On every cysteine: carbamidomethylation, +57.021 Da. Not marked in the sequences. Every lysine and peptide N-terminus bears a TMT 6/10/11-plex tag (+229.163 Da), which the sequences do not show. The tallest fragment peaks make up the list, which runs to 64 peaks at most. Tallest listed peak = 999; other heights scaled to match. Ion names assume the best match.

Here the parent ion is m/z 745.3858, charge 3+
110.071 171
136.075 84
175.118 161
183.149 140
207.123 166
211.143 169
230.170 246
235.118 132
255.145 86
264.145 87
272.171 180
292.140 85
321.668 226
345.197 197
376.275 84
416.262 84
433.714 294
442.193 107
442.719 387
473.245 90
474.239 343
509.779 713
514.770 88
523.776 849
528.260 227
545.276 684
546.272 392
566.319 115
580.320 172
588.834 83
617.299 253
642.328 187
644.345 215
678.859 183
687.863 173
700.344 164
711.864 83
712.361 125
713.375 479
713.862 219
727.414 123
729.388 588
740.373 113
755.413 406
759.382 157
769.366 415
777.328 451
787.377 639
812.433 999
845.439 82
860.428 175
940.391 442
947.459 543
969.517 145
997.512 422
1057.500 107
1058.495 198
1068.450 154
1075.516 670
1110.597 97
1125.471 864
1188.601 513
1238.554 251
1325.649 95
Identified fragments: [(175.12, "y(1)"), (416.26, "y(3)"), (729.39, "y(6)"), (860.43, "y(7)"), (947.46, "y(8)"), (1075.52, "y(9)"), (1188.60, "y(10)"), (1325.65, "y(11)"), (711.86, "y(12)²⁺"), (740.37, "y(13)²⁺"), (474.24, "b(2)"), (545.28, "b(3)"), (642.33, "b(4)"), (755.41, "b(5)"), (812.43, "b(6)"), (523.78, "b(8)²⁺"), (580.32, "b(9)²⁺"), (644.35, "b(10)²⁺"), (687.86, "b(11)²⁺"), (712.36, "y(6)-NH3"), (1057.50, "y(9)-H2O"), (1058.50, "y(9)-NH3"), (514.77, "b(8)-H2O²⁺"), (678.86, "b(11)-H2O²⁺"), (727.41, "a(5)"), (183.15, "PI-CO internal"), (207.12, "PH-CO internal"), (211.14, "PI internal"), (235.12, "PH internal"), (292.14, "GPH internal"), (442.19, "PSEQ internal"), (110.07, "imm H"), (230.17, "intact tag")]
Rank 1: EDAPIGPHLQSMPSEQIR
Probability correct: 98%
Molecular formula: C93[13C]4H157N26[15N]O31S; Calculated mass: 2233.1364 Da; Error: -0.4 ppm; Backbone bonds with an ion: 13 of 17; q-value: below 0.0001; From protein: Eukaryotic translation initiation factor 3 subunit A (EIF3A, A0ABI7WQT7); Protein positions: 503-520; Precursor neutral mass: 2233.136 Da; Stretches of unproven order: E1-D2, P13-E15, Q16-I17

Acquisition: The biological material was derived from Felis catus. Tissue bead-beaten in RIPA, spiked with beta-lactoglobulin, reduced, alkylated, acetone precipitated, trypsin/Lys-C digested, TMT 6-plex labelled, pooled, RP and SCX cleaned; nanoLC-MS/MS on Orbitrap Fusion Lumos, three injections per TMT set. Experimental condition: material: kidney cortex. Protease: trypsin. The mass spectrometer was Orbitrap Fusion Lumos.